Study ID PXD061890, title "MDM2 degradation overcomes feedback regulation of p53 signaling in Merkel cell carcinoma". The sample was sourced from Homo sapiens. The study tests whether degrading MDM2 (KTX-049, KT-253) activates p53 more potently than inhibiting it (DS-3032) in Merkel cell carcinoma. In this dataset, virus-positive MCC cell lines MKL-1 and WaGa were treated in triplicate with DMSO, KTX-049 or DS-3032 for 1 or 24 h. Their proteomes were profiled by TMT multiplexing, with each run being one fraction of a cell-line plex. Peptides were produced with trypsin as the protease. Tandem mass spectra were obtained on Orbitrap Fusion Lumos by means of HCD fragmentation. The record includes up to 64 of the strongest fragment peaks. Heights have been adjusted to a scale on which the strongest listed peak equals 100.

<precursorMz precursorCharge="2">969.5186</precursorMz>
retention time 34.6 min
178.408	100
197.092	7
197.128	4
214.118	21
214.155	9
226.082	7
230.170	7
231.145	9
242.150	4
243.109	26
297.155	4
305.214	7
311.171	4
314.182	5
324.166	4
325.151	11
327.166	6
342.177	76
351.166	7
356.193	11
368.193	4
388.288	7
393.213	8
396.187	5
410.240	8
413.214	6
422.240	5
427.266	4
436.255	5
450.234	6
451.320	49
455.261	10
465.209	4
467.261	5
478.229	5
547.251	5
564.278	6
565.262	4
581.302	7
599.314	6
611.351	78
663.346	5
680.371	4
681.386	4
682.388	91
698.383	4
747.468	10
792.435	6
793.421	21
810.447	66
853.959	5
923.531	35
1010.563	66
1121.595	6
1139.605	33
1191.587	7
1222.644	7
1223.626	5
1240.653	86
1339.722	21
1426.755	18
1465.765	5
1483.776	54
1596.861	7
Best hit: VNQIGSVTESLQAC(cam)K(tmtpro)
Reliability: favoured, 70%
Other contenders: VNQIGSVTESIQAC(cam)K(tmtpro) - outside chance, 30%
The I/L forms fit the peaks equally well.
Neutral mass: 1937.023 Da
Fragment annotation under the best match:
682.388 → y3
1240.653 → y8
611.351 → y2
342.177 → b3
810.447 → y4
1010.563 → y6
1483.776 → y11
451.320 → y1
923.531 → y5
1139.605 → y7
243.109 → NQ internal
214.118 → b2
793.421 → y4-NH3
1339.722 → y9
1426.755 → y10
356.193 → NQI internal
325.151 → b3-NH3
455.261 → b4
214.155 → QI-CO internal
305.214 → tag ion
1596.861 → y12
581.302 → b6-H2O
197.092 → b2-NH3
1222.644 → y8-H2O
792.435 → y4-H2O
1121.595 → y7-H2O
599.314 → b6
413.214 → NQIG internal
1465.765 → y11-H2O
1223.626 → y8-NH3
853.959 → y13-H2O++
314.182 → a3
680.371 → b7-H2O
242.150 → QI internal
324.166 → b3-H2O
427.266 → a4
698.383 → b7